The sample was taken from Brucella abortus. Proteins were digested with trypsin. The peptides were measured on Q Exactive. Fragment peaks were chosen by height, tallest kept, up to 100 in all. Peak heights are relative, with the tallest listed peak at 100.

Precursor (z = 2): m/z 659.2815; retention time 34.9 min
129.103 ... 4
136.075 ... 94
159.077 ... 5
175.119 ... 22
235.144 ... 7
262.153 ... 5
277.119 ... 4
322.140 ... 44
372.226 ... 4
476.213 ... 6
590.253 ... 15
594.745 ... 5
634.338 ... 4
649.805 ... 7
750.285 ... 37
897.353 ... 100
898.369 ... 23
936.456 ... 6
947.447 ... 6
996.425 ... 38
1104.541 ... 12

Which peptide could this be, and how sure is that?
TGYVFC(+57.02)NGEDR
Probability: 0.99
Other contenders: nothing close

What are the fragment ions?
897.353 is y7 | 136.075 is immonium Y | 322.140 is b3 | 996.425 is y8 | 750.285 is y6 | 175.119 is y1 | 590.253 is y5 | 476.213 is y4 | 159.077 is b2

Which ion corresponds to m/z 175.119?
The peak at m/z 175.119 is the ion y1, which here means the last residue (R), charge 1+.